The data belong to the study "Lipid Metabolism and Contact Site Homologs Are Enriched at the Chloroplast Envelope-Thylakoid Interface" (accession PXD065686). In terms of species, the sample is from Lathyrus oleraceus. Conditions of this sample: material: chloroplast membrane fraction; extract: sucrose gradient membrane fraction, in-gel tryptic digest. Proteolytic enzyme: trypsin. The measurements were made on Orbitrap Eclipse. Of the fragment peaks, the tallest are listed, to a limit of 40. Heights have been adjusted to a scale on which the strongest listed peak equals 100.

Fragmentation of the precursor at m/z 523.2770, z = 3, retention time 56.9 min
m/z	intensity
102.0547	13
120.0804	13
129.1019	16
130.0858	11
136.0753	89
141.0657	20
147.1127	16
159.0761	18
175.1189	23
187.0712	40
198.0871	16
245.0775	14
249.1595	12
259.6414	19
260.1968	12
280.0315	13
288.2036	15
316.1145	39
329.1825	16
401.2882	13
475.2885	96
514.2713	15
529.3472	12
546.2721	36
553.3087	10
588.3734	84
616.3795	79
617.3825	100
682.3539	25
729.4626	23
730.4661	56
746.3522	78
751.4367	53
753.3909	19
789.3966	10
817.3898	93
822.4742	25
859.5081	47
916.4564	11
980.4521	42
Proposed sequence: M[Oxidation]REIAEAYLGSAIK (high)
Chemical formula: C68H114N18O22S; Calculated mass: 1566.8076 Da; Mass error: +1.0 ppm; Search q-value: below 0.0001; Measured neutral mass: 1566.809 Da
Labelled peaks: {"y5": 475.2885, "b7": 817.3898, "imm Y": 136.0753, "y6": 588.3734, "b6": 746.3522, "y7": 751.4367, "b8": 980.4521, "b4": 546.2721, "y8": 822.4742, "b6-CH4SO": 682.3539, "internal-SA-H2O": 141.0657, "b7-CH4SO": 753.3909, "internal-SA": 159.0761, "y1-H2O": 129.1019, "internal-LGSA": 329.1825, "y1": 147.1127, "imm E": 102.0547, "y2": 260.1968, "y1-NH3": 130.0858, "b8-CH4SO": 916.4564, "a7": 789.3966, "b5-CH4SO": 553.3087}
Probably mixed in: ADEISQIIR (2+, m/z 522.79): y1 175.1189, b2 187.0712, y2 288.2036, b3 316.1145, y3 401.2882, y4 529.3472, y5 616.3795, y6 729.4626